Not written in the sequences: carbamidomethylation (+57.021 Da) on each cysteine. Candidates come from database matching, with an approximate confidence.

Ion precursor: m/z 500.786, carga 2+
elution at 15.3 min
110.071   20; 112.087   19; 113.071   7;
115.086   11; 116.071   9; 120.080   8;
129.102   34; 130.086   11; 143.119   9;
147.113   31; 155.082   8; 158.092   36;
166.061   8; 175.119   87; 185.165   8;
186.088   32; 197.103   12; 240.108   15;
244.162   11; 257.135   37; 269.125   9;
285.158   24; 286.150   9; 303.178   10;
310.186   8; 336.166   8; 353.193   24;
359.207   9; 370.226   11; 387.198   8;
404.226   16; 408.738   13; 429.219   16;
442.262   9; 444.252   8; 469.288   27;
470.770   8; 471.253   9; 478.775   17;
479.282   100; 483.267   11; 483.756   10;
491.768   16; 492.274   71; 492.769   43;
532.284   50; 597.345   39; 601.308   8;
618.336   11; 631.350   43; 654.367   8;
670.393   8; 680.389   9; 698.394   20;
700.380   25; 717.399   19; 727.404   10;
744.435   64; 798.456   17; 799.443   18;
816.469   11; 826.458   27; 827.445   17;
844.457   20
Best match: (carb)-GRLVQTQR [0.90]
Intensity explained: 49%
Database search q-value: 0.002
Order taken from the database: G1-R2
Peak labels: R-NH3 immonium (112.087); y1-NH3 (158.092); y1 (175.119); b2-NH3 (240.108); b2 (257.135); y2-NH3 (286.150); y2 (303.178); b3-NH3 (353.193); y3-NH3 (387.198); y3 (404.226); y7-NH3++ (442.262); b4 (469.288); prec-NH3++ (492.274); y4 (532.284); b5 (597.345); y5 (631.350); b6-H2O (680.389); b6 (698.394); y6-NH3 (727.404); y6 (744.435); a7 (798.456); b7 (826.458)

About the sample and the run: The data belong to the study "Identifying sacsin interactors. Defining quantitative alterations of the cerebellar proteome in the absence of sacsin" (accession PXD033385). The study covers Homo sapiens and Mus musculus. Recorded for this sample: strain: C57BL/6; material: cerebellum; genotype: Sacs knockout; extract: whole tissue lysate (8 M urea); method: Orbitrap Exploris 480. The proteins underwent trypsin digestion. Fragmentation method: HCD.